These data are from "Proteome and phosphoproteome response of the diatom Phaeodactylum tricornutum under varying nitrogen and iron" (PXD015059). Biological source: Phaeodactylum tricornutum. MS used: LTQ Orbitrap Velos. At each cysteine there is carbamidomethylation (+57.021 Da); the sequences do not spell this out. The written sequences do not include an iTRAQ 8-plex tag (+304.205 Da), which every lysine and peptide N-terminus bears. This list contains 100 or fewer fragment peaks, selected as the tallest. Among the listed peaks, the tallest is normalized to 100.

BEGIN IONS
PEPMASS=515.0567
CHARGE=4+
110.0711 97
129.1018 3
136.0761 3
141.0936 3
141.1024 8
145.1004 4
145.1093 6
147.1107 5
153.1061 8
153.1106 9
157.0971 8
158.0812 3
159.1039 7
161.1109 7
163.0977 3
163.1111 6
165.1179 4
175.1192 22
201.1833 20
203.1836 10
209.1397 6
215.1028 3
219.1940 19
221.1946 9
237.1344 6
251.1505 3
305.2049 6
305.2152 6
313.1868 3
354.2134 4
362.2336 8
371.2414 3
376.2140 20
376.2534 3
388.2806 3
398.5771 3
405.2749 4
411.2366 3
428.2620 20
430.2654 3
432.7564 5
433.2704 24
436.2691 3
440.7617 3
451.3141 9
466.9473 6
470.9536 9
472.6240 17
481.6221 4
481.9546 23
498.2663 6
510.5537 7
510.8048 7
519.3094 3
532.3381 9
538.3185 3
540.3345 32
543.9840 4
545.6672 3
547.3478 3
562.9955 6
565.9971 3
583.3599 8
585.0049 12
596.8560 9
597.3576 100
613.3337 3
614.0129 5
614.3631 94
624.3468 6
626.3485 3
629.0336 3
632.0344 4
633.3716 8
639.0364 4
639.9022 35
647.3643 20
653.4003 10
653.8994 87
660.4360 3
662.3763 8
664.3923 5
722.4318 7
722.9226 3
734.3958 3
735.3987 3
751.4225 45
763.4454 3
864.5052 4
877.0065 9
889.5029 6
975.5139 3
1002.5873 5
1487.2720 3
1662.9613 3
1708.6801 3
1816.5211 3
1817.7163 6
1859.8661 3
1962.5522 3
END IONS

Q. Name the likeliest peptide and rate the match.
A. GAVDKNLHVSGPVR
How sure: 0.99

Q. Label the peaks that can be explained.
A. 110.07 imm H, 175.12 y1, 209.14 internal HV-CO, 215.10 internal VD, 237.13 internal HV, 251.15 internal LH, 305.22 whole tag, 354.21 y3-NH3, 362.23 b1, 371.24 y3, 376.21 y7++, 405.27 a2, 411.24 y4-NH3, 428.26 y4, 432.76 y8++, 433.27 b2, 470.95 y10+++, 481.95 b8+++, 498.27 y5-NH3, 510.55 precursor-H2O++++, 510.80 precursor-NH3++++, 532.34 b3, 540.33 b5++, 543.98 b10+++, 547.35 internal KN, 563.00 b11+++, 566.00 y13+++, 597.36 b6++, 614.36 y6, 647.36 b4, 653.90 b7++, 660.44 internal KNL, 662.38 internal DKN, 722.43 b8++, 722.92 b8++ 13C, 734.40 y7-NH3, 751.42 y7, 763.45 y11++, 864.51 y8

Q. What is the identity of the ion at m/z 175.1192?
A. m/z 175.1192, ion y1, the last residue (R), charge 1+.

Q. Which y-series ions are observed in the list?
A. y1, y3, y4, y6, y7, y8, y10, y11 and y13.